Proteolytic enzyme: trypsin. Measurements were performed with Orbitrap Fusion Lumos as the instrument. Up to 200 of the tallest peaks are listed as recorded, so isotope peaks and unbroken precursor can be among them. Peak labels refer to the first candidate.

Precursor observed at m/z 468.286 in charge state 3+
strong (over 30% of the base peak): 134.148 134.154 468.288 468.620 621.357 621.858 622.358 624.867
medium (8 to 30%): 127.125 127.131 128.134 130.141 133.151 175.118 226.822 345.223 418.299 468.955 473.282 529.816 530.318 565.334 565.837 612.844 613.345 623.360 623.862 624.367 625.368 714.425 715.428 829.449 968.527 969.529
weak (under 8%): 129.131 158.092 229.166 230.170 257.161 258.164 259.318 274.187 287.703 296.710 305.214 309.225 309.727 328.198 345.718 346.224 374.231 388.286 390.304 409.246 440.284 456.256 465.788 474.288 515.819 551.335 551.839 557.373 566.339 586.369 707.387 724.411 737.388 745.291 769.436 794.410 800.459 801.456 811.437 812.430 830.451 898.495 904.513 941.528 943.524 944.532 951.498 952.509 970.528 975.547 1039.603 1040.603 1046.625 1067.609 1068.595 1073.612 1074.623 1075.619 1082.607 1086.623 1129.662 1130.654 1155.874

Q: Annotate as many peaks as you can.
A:
- 175.118: y1
- 274.187: y2
- 345.223: y3
- 473.282: y4
- 586.369: y5
- 714.425: y6
- 829.449: y7
- 418.299: b1
- 287.703: b2^2
- 409.246: b4^2
- 465.788: b5^2
- 529.816: b6^2
- 1129.662: b7
- 565.334: b7^2
- 158.092: y1-NH3
- 257.161: y2-NH3
- 328.198: y3-NH3
- 456.256: y4-NH3
- 811.437: y7-H2O
- 812.430: y7-NH3
- 968.527: y8-NH3
- 557.373: b2-NH3
- 800.459: b4-NH3
- 390.304: a1
- 468.288: parent^3
- 305.214: cleaved tag
- 127.125: tag reporter
- 127.131: tag reporter
- 128.134: tag reporter
- 129.131: tag reporter
- 130.141: tag reporter
- 133.151: tag reporter
- 134.148: tag reporter
- 134.154: tag reporter
- 258.164: y2-NH3 13C
- 346.224: y3 13C
- 468.620: parent^3 13C
- 468.955: parent^3 13C2
- 474.288: y4 13C
- 530.318: b6^2 13C
- 715.428: y6 13C
- 801.456: b4-NH3 13C
- 830.451: y7 13C
- 969.529: y8-NH3 13C
- 970.528: y8-NH3 13C2

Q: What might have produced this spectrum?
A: (tmtpro)-IRDQIQAVR
Reliability: 99%

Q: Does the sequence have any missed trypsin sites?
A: The sequence shows 1: after R2.

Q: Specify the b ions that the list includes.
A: b1, b2, b4, b5, b6 and b7.